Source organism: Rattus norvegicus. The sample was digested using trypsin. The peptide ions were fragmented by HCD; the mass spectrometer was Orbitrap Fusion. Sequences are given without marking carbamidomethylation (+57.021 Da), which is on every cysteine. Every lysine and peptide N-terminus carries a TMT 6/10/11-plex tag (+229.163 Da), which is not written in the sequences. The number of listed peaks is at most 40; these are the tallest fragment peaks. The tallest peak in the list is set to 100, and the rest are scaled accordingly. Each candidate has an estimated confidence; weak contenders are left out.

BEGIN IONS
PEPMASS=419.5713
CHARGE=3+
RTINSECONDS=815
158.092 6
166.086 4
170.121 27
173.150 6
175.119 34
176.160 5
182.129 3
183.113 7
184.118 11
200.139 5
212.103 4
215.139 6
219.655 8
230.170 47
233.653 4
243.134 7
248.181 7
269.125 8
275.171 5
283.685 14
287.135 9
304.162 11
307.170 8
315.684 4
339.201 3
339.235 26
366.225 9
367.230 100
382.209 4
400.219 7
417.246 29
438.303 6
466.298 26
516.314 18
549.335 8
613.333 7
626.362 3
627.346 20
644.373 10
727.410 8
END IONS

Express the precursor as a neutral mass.
Computed: 1255.692 Da. Method: (m/z − 1.00728) × 3.

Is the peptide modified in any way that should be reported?
Yes, oxidation on M3.

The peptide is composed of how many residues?
Peptide length = 8 residues.

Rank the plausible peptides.
HVM[+15.9949]QVLER
Chance of being right: 0.99
Lower-ranked matches: none

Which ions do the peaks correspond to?
367.230 b1
230.170 cleaved tag
175.119 y1
417.246 y3
466.298 b2
339.235 a1
627.346 y5-NH3
516.314 y4
184.118 b1^2+
304.162 y2
644.373 y5
287.135 y2-NH3
549.335 b3-CH4SO
727.410 y6-CH4SO
307.170 b3^2+
400.219 y3-NH3
613.333 b3
243.134 internal-LE
158.092 y1-NH3
438.303 a2
215.139 internal-LE-CO
233.653 b2^2+
626.362 y5-H2O